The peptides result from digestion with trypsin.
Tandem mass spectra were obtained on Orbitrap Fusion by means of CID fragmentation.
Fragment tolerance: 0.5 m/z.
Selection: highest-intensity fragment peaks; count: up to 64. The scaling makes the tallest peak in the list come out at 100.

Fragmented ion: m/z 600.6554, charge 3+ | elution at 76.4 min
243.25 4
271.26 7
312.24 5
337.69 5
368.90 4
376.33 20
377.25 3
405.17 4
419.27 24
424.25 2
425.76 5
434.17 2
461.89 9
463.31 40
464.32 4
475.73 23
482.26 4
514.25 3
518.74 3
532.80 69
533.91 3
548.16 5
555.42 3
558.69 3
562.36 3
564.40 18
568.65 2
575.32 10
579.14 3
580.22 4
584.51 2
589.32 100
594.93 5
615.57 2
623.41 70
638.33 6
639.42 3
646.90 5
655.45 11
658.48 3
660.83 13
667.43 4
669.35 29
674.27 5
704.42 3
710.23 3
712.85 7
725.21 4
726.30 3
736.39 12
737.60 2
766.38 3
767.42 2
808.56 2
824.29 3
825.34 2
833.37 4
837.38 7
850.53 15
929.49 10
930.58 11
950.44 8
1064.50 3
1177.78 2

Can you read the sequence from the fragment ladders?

Precursor m/z = 600.6554, charge = 3+, neutral mass = 1798.944 Da.

Reading the y ions from the C-terminus, with water plus a proton (19.018) as the start:
y1 376.33: +357.31 = K(+229.16)
y2 463.31: +86.98 = S
y3 623.41: +160.10 = C(+57.02)
y4 736.39: +112.98 = L/I
y5 850.53: +114.14 = N
Whole peptide (MH+) minus the last y ion: 949.42 = a gap (residues unknown)

We read the b series from the N-terminus, starting from a proton (1.007):
b2 424.25: +423.24 = perhaps G + H, or P + P, after taking off the terminal +229.16 (order unknown)
b4 674.27: +250.02 = perhaps H + L/I, or S + Y (order unknown)
b5 837.38: +163.11 = Y
b6 950.44: +113.06 = L/I
b7 1064.50: +114.06 = N
b8 1177.78: +113.28 = L/I
MH+ less water exceeds the last b ion by 604.16, corresponding to a gap (residues unknown)

Partial sequence: {423.24}{250.02}YLNLC(cam)SK(tmt). Leu and Ile weigh the same, so both are written L.

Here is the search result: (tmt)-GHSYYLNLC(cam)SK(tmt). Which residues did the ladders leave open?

(tmt)-GH accounts for the 423.24 gap (calc. 423.243).
SY accounts for the 250.02 gap (calc. 250.095).
The peptide's calculated mass is 1798.944 Da.

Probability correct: 99%
Fragment assignments:
376.33,y1
377.25,y1+i
419.27,b5²⁺
424.25,b2
425.76,y5²⁺
463.31,y2
464.32,y2+i
475.73,b6²⁺
482.26,y6²⁺
532.80,b7²⁺
589.32,b8²⁺
623.41,y3
669.35,b9²⁺
674.27,b4
712.85,b10²⁺
736.39,y4
837.38,b5
850.53,y5
950.44,b6
1064.50,b7
1177.78,b8